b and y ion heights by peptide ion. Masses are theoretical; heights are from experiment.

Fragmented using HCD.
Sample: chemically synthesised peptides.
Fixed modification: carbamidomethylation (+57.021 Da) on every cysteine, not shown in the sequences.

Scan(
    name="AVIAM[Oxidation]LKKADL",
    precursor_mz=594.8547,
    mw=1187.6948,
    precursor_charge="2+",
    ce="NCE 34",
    productMz=np.array([132.102,171.113,247.129,284.197,318.166,355.234,417.741,446.261,453.260,471.794,502.269,509.802,529.307,559.336,574.356,615.353,687.440,743.448,834.475,871.543,905.512,942.581,1018.597]),
    RelativeIntensity=np.array([10,100,21,46,2,18,17,39,78,9,11,91,23,14,35,4,28,2,30,7,72,4,31]),
    assignment=["y1","b2","y2","b3","y3","b4","y7^2","y4","y8^2","b9^2","b5","y9^2","b10^2","y10^2","y5","b6","y6","b7","y7","b8","y8","b9","y9"]
)

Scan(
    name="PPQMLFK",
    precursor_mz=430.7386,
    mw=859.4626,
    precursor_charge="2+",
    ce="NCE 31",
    productMz=np.array([147.113,195.113,294.181,323.171,382.212,407.265,454.212,538.306,567.296,666.364,714.364,763.417]),
    RelativeIntensity=np.array([40,3,20,14,61,9,32,19,40,15,12,100]),
    assignment=["y1","b2","y2","b3","y6^2","y3","b4","y4","b5","y5","b6","y6"]
)

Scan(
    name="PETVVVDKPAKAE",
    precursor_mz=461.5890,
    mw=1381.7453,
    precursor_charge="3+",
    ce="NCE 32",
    productMz=np.array([148.060,219.098,227.103,258.145,322.192,328.150,347.193,379.706,418.230,427.219,429.240,478.774,515.282,518.787,526.287,578.832,625.356,643.377,740.383,758.404,857.473,956.541,1055.609]),
    RelativeIntensity=np.array([21,16,36,27,8,43,19,3,13,48,20,24,100,5,39,18,8,26,8,26,26,23,3]),
    assignment=["y1","y2","b2","y5^2","y6^2","b3","y3","y7^2","y4","b4","y8^2","y9^2","y5","b10^2","b5","y11^2","b6","y6","b7","y7","y8","y9","y10"]
)

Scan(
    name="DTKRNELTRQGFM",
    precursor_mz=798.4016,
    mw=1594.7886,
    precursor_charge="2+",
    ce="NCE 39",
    productMz=np.array([150.058,217.082,297.127,482.207,501.278,557.802,615.321,621.831,626.317,638.308,650.342,690.364,723.876,739.356,740.888,744.363,852.440,857.448,958.495,981.482,1095.525]),
    RelativeIntensity=np.array([16,5,14,5,9,23,7,5,12,12,7,9,14,16,100,16,23,7,5,12,30]),
    assignment=["y1","b2","y2","y4","b4","b9^2","b5","b10^2","y10^2","y5","b11^2","y11^2","b12^2","y6","y12^2","b6","y7","b7","b8","y8","y9"]
)

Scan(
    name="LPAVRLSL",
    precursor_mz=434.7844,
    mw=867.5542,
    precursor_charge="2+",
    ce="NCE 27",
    productMz=np.array([211.144,369.237,378.242,488.319,587.388,658.425,755.477]),
    RelativeIntensity=np.array([4,2,100,2,6,25,20]),
    assignment=["b2","b7^2","y7^2","y4","y5","y6","y7"]
)

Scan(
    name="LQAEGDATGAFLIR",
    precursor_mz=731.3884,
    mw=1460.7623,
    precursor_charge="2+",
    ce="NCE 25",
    productMz=np.array([175.119,242.150,288.203,313.187,401.287,442.230,499.251,548.355,610.817,614.278,619.393,674.846,676.414,685.315,777.462,786.363,848.499,914.421,963.526,1020.547,1061.490,1149.590,1220.627,1287.658]),
    RelativeIntensity=np.array([8,65,5,22,4,8,2,6,8,6,3,9,19,3,20,3,18,1,11,40,1,34,100,2]),
    assignment=["y1","b2","y2","b3","y3","b4","b5","y4","y12^2","b6","y5","y13^2","y6","b7","y7","b8","y8","b10","y9","y10","b11","y11","y12","b13"]
)

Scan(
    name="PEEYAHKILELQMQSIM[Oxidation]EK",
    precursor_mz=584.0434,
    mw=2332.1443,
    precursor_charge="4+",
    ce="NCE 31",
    productMz=np.array([147.113,227.103,276.155,356.145,364.156,376.186,404.208,423.191,428.203,441.707,441.903,484.589,484.745,519.209,528.269,536.275,541.287,590.246,605.809,623.307,662.351,726.380,727.305,751.365,791.900,882.406,968.484,1081.568,1210.610]),
    RelativeIntensity=np.array([14,29,10,18,3,2,2,33,3,6,14,16,9,8,3,23,18,8,62,100,51,37,7,52,9,49,6,3,3]),
    assignment=["y1","b2","y2","b3","b6^2","y6^2","b10^3","y3","b7^2","y7^2","b11^3","b12^3","b8^2","b4","b13^3","y4","b9^2","b5","b10^2","y5","b11^2","b12^2","b6","y6","b13^2","y7","b8","b9","b10"]
)

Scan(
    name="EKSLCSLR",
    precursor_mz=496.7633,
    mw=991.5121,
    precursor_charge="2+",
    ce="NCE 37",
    productMz=np.array([175.119,258.145,288.203,345.177,375.235,432.242,535.266,648.350,735.382,863.477]),
    RelativeIntensity=np.array([19,5,4,4,17,6,44,28,100,1]),
    assignment=["y1","b2","y2","b3","y3","y7^2","y4","y5","y6","y7"]
)

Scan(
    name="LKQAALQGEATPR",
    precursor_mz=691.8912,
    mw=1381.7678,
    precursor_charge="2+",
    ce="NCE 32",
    productMz=np.array([175.119,242.186,272.172,370.245,373.219,441.282,444.257,512.319,571.302,573.299,625.403,630.321,635.349,753.462,758.379,871.463,939.526,942.500,1013.537,1111.611,1141.596]),
    RelativeIntensity=np.array([3,40,16,38,8,12,16,14,6,6,13,59,40,7,59,63,3,75,94,4,100]),
    assignment=["y1","b2","y2","b3","y3","b4","y4","b5","y11^2","y5","b6","y6","y12^2","b7","y7","y8","b9","y9","y10","b11","y11"]
)

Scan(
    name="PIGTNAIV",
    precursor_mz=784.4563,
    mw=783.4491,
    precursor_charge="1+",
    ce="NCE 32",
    productMz=np.array([211.144,231.170,268.166,369.213,483.256,554.293,667.377]),
    RelativeIntensity=np.array([39,7,31,38,35,100,52]),
    assignment=["b2","y2","b3","b4","b5","b6","b7"]
)